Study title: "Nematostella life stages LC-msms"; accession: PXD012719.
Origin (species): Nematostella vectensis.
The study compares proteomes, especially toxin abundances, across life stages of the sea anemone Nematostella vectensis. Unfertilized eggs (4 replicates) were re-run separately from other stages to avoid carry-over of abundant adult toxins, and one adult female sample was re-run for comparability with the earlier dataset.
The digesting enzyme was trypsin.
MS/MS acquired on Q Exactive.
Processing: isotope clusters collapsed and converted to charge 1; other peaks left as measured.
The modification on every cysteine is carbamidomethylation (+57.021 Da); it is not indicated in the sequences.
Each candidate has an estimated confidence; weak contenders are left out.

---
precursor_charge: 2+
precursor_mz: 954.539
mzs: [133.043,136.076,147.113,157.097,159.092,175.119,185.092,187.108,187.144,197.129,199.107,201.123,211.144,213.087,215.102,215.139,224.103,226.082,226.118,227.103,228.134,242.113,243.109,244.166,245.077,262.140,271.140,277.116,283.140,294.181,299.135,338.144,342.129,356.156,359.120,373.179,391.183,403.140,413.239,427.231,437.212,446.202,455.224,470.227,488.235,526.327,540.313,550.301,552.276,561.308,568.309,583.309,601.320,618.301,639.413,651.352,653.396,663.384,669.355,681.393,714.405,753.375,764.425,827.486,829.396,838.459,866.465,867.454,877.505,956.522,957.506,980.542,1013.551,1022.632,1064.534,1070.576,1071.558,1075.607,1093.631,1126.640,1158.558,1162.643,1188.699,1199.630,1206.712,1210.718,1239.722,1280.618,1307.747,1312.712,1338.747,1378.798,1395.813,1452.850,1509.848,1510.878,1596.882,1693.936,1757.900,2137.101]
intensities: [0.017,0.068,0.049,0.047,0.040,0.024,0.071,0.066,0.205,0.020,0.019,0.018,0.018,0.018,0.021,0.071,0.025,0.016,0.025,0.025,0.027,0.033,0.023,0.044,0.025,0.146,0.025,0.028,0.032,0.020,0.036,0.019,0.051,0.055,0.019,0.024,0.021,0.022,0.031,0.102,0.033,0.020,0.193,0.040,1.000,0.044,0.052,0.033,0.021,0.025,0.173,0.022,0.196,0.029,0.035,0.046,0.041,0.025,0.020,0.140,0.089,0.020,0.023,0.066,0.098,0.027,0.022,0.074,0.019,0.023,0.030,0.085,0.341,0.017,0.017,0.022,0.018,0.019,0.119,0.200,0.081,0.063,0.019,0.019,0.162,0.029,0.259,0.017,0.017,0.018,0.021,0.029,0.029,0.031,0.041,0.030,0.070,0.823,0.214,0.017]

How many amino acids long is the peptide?
It has 19 residues.

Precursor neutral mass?
Multiplying (m/z − 1.00728) by 2 gives a neutral mass of 1907.063 Da.

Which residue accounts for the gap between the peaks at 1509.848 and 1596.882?
The peaks are 87.034 apart, matching serine (S) with residue mass 87.032.

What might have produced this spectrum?
1) TLPSGGGVLLGEILLPEDK: firm, 99%

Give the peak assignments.
| m/z | ion |
|---|---|
| 147.113 | y1 |
| 262.140 | y2 |
| 391.183 | y3 |
| 488.235 | y4 |
| 601.320 | y5 |
| 714.405 | y6 |
| 827.486 | y7 |
| 956.522 | y8 |
| 1013.551 | y9 |
| 1126.640 | y10 |
| 1239.722 | y11 |
| 1395.813 | y13 |
| 1509.848 | y15 |
| 1596.882 | y16 |
| 1693.936 | y17 |
| 215.139 | b2 |
| 669.355 | b8 |
| 1307.747 | b14 |
| 470.227 | y4-H2O |
| 583.309 | y5-H2O |
| 1378.798 | y13-NH3 |
| 838.459 | y17-H2O 2+ |
| 197.129 | b2-H2O |
| 294.181 | b3-H2O |
| 552.276 | b7-H2O |
| 651.352 | b8-H2O |
| 764.425 | b9-H2O |
| 877.505 | b10-H2O |
| 187.144 | a2 |
| 157.097 | GV internal |
| 185.092 | PS internal |
| 199.107 | PE-CO internal |
| 211.144 | LP internal |
| 224.103 | PSG-H2O internal |
| 227.103 | PE internal |
| 242.113 | PSG internal |
| 245.077 | ED internal |
| 271.140 | GGGV internal |
| 299.135 | PSGG internal |
| 342.129 | PED internal |
| 356.156 | PSGGG internal |
| 413.239 | LLGE internal |
| 455.224 | PSGGGV internal |

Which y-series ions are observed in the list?
y1, y2, y3, y4, y5, y6, y7, y8, y9, y10, y11, y13, y15, y16 and y17.

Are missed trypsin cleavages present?
No site was missed.

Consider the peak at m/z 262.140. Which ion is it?
The ion at m/z 262.140 is y2, corresponding to the last 2 residues (DK), charge 1+.

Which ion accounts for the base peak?
m/z 488.235, ion y4, the last 4 residues (PEDK), charge 1+.